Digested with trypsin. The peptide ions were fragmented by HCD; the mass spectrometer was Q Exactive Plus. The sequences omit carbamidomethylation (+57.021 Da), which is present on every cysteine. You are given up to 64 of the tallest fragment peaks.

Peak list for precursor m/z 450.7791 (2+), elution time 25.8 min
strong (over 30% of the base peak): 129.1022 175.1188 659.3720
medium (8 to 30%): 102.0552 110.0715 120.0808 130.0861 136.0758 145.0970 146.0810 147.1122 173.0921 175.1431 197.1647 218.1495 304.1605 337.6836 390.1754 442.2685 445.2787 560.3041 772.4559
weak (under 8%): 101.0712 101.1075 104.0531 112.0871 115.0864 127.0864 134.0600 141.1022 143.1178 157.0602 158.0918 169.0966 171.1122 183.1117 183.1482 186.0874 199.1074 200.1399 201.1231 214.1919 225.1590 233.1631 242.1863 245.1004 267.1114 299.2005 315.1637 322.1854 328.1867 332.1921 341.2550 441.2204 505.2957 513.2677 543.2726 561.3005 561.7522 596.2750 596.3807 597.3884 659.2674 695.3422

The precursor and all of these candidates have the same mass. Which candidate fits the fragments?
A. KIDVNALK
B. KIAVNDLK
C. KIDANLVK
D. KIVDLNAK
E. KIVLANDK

Candidate D. b and y ions that find a matching peak: 5 for A, 4 for B, 5 for C, 9 for D and 6 for E.

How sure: almost certain, 99%
Peak assignments:
m/z 129.10: y1-H2O
m/z 659.37: y6
m/z 772.46: y7
m/z 445.28: y4
m/z 147.11: y1
m/z 560.30: y5
m/z 130.09: y1-NH3
m/z 442.27: prec-NH3^2
m/z 218.15: y2
m/z 332.19: y3
m/z 315.16: y3-NH3
m/z 225.16: b2-NH3
m/z 201.12: y2-NH3
m/z 101.11: a1
m/z 328.19: int IVD
m/z 543.27: y5-NH3
m/z 242.19: b2
m/z 341.26: b3
m/z 214.19: a2
m/z 200.14: y2-H2O